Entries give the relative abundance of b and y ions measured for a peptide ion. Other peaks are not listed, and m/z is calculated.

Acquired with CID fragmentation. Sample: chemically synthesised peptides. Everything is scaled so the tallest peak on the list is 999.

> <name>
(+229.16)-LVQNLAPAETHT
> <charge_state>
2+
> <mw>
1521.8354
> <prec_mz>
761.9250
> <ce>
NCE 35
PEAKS
257.124/50 (y2+)
343.254/50 (b1+)
358.172/70 (y3+)
442.323/50 (b2+)
487.215/20 (y4+)
558.252/10 (y5+)
570.381/50 (b3+)
655.305/420 (y6+)
684.424/100 (b4+)
702.396/270 (b11++)
726.342/90 (y7+)
797.508/240 (b5+)
839.426/20 (y8+)
868.545/999 (b6+)
953.469/20 (y9+)
965.598/20 (b7+)
1036.635/80 (b8+)
1081.527/10 (y10+)
1165.678/240 (b9+)
1180.596/30 (y11+)
1266.725/290 (b10+)
END

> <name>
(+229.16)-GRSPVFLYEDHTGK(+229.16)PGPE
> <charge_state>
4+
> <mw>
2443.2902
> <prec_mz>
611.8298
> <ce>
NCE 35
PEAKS
245.113/140 (y2+)
265.666/10 (b3++)
302.135/40 (y3+)
363.727/10 (b5++)
399.187/300 (y4+)
437.261/20 (b6++)
443.293/10 (b2+)
457.761/40 (y7++)
493.803/40 (b7++)
510.935/150 (b11+++)
524.602/90 (y12+++)
526.290/80 (y8++)
530.325/50 (b3+)
544.617/70 (b12+++)
563.625/40 (b13+++)
573.624/30 (y13+++)
575.335/160 (b8++)
583.804/110 (y9++)
639.856/310 (b9++)
648.325/30 (y10++)
668.009/80 (y16+++)
682.711/999 (b14+++)
697.369/619 (b10++)
715.062/10 (b15+++)
726.446/60 (b5+)
729.857/20 (y11++)
734.069/50 (b16+++)
756.445/70 (y5+)
765.899/180 (b11++)
786.399/30 (y12++)
813.467/120 (y6+)
816.423/10 (b12++)
844.933/30 (b13++)
859.933/30 (y13++)
914.514/70 (y7+)
1393.731/10 (b10+)
END

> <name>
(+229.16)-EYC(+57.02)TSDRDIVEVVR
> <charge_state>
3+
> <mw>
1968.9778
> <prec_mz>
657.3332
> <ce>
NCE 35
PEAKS
274.187/10 (y2+)
359.213/60 (b1+)
373.256/200 (y3+)
493.293/699 (y8++)
502.298/80 (y4+)
522.276/50 (b2+)
550.807/30 (y9++)
571.261/120 (b7++)
594.323/30 (y10++)
601.367/180 (y5+)
628.774/370 (b8++)
644.846/60 (y11++)
682.307/60 (b3+)
685.316/80 (b9++)
714.451/190 (y6+)
724.862/30 (y12++)
734.851/150 (b10++)
783.354/50 (b4+)
799.372/999 (b11++)
806.393/180 (y13++)
829.478/120 (y7+)
848.906/360 (b12++)
870.386/70 (b5+)
898.440/460 (b13++)
985.579/290 (y8+)
END

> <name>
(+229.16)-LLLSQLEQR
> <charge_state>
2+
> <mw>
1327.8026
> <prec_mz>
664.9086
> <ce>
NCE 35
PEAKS
303.178/549 (y2+)
343.254/390 (b1+)
380.701/20 (y6++)
432.220/40 (y3+)
456.338/450 (b2+)
545.304/50 (y4+)
569.422/370 (b3+)
673.363/60 (y5+)
760.395/440 (y6+)
784.513/380 (b5+)
873.479/480 (y7+)
897.597/340 (b6+)
986.563/659 (y8+)
1026.640/999 (b7+)
1154.698/150 (b8+)
END

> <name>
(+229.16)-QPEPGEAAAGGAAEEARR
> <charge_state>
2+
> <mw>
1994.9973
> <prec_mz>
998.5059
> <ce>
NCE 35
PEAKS
331.220/24 (y2+)
358.229/585 (b1+)
402.257/97 (y3+)
455.282/49 (b2+)
531.300/122 (y4+)
565.289/73 (y12++)
584.324/999 (b3+)
629.810/24 (y13++)
681.377/24 (b4+)
706.847/755 (y15++)
738.398/49 (b5+)
771.369/24 (y16++)
802.417/73 (y7+)
819.895/877 (y17++)
859.438/49 (y8+)
867.441/560 (b6+)
911.450/950 (b17++)
916.460/73 (y9+)
938.478/171 (b7+)
1009.515/97 (b8+)
1058.534/73 (y11+)
1080.552/122 (b9+)
1129.571/390 (y12+)
1137.574/73 (b10+)
1194.595/49 (b11+)
1258.613/49 (y13+)
1265.632/73 (b12+)
1336.669/73 (b13+)
1412.688/779 (y15+)
1465.712/341 (b14+)
1594.755/244 (b15+)
1638.783/219 (y17+)
1665.792/49 (b16+)
1821.893/512 (b17+)
END

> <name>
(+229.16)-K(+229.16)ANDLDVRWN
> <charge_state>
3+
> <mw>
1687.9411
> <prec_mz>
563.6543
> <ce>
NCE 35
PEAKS
294.218/40 (b1++)
329.736/30 (b2++)
386.758/60 (b3++)
444.271/999 (b4++)
459.227/10 (y7++)
500.813/100 (b5++)
516.249/10 (y8++)
551.767/50 (y9++)
574.310/490 (y4+)
587.428/20 (b1+)
607.861/40 (b7++)
685.911/20 (b8++)
689.337/20 (y5+)
778.951/20 (b9++)
802.421/70 (y6+)
887.535/10 (b4+)
END

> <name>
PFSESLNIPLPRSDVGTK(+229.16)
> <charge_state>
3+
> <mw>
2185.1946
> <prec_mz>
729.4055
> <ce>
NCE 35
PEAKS
245.128/20 (b2+)
332.160/10 (b3+)
376.276/40 (y1+)
461.203/30 (b4+)
477.323/10 (y2+)
496.290/20 (y7++)
534.345/40 (y3+)
544.817/190 (y8++)
548.235/20 (b5+)
601.359/30 (y9++)
633.413/60 (y4+)
649.885/999 (y10++)
661.319/40 (b6+)
706.427/160 (y11++)
719.888/60 (b13++)
763.449/270 (y12++)
775.362/30 (b7+)
777.402/30 (b14++)
819.991/90 (y13++)
826.936/20 (b15++)
835.472/20 (y6+)
855.446/10 (b16++)
863.507/110 (y14++)
888.446/140 (b8+)
905.970/30 (b17++)
928.028/70 (y15++)
971.544/400 (y16++)
985.499/10 (b9+)
1045.078/40 (y17++)
1098.583/30 (b10+)
END

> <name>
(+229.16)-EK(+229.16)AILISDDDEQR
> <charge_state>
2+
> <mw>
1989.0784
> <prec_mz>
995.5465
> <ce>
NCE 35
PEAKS
303.178/240 (y2+)
359.213/50 (b1+)
432.220/519 (y3+)
547.247/649 (y4+)
563.884/50 (b6++)
607.400/30 (b7++)
662.274/849 (y5+)
664.913/90 (b8++)
716.471/220 (b2+)
722.427/80 (b9++)
777.301/70 (y6+)
779.940/160 (b10++)
787.508/280 (b3+)
816.444/330 (y12++)
844.461/70 (b11++)
864.333/360 (y7+)
900.592/470 (b4+)
908.491/170 (b12++)
977.417/370 (y8+)
1013.676/390 (b5+)
1090.501/310 (y9+)
1126.760/490 (b6+)
1203.585/170 (y10+)
1213.792/80 (b7+)
1274.622/180 (y11+)
1328.819/999 (b8+)
1443.846/799 (b9+)
1558.873/779 (b10+)
1631.880/90 (y12+)
1687.915/350 (b11+)
1815.974/190 (b12+)
END

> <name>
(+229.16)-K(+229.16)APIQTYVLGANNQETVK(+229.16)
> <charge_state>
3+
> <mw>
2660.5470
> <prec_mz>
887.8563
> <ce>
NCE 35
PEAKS
376.276/372 (y1+)
434.805/23 (b4++)
475.344/116 (y2+)
498.834/70 (b5++)
549.358/186 (b6++)
576.392/232 (y3+)
587.428/70 (b1+)
630.889/581 (b7++)
651.864/116 (y10++)
658.465/93 (b2+)
680.424/999 (b8++)
701.399/46 (y11++)
705.434/302 (y4+)
736.966/929 (b9++)
765.476/743 (b10++)
800.995/627 (b11++)
833.493/256 (y5+)
858.016/372 (b12++)
868.602/70 (b4+)
915.038/186 (b13++)
947.536/209 (y6+)
979.067/302 (b14++)
996.661/46 (b5+)
1043.589/372 (b15++)
1061.579/349 (y7+)
1094.112/209 (b16++)
1097.708/46 (b6+)
1132.616/163 (y8+)
1143.646/558 (b17++)
1189.637/604 (y9+)
1260.772/46 (b7+)
1302.721/279 (y10+)
1359.840/139 (b8+)
1401.790/46 (y11+)
1472.924/139 (b9+)
1529.946/46 (b10+)
1600.983/46 (b11+)
END

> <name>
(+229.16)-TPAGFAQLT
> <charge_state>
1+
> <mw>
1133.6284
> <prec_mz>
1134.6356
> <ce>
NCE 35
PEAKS
331.218/30 (b1+)
499.308/70 (b3+)
556.329/70 (b4+)
703.398/240 (b5+)
774.435/260 (b6+)
804.425/430 (y8+)
902.493/699 (b7+)
1015.577/999 (b8+)
END

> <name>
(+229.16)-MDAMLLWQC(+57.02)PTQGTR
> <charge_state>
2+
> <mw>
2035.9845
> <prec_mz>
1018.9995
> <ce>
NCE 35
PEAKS
333.188/40 (y3+)
361.211/80 (b1+)
461.247/30 (y4+)
476.238/609 (b2+)
547.275/270 (b3+)
562.294/20 (y5+)
659.347/290 (y6+)
678.315/519 (b4+)
791.399/749 (b5+)
819.378/400 (y7+)
904.483/939 (b6+)
947.436/410 (y8+)
1090.563/280 (b7+)
1133.516/999 (y9+)
1218.621/290 (b8+)
1246.600/549 (y10+)
1359.684/360 (y11+)
1378.652/210 (b9+)
1475.705/10 (b10+)
1490.724/180 (y12+)
1561.761/639 (y13+)
1576.752/30 (b11+)
1676.788/170 (y14+)
1704.811/40 (b12+)
1761.832/20 (b13+)
1862.880/40 (b14+)
END

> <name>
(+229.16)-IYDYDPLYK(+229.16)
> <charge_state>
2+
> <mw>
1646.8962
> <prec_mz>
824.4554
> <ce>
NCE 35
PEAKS
343.254/60 (b1+)
376.276/70 (y1+)
506.318/40 (b2+)
539.339/80 (y2+)
621.345/370 (b3+)
652.423/10 (y3+)
749.476/999 (y4+)
784.408/50 (b4+)
864.503/40 (y5+)
899.435/789 (b5+)
1027.566/210 (y6+)
1109.572/30 (b7+)
1142.593/40 (y7+)
1272.635/30 (b8+)
1305.656/80 (y8+)
END

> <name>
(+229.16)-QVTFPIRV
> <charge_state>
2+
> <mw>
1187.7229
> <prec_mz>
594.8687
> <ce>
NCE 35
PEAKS
274.187/30 (y2+)
358.229/360 (b1+)
366.724/10 (y6++)
457.297/200 (b2+)
484.324/150 (y4+)
536.329/999 (b7++)
558.345/240 (b3+)
631.393/140 (y5+)
705.413/569 (b4+)
732.440/360 (y6+)
802.466/10 (b5+)
831.509/440 (y7+)
915.550/210 (b6+)
END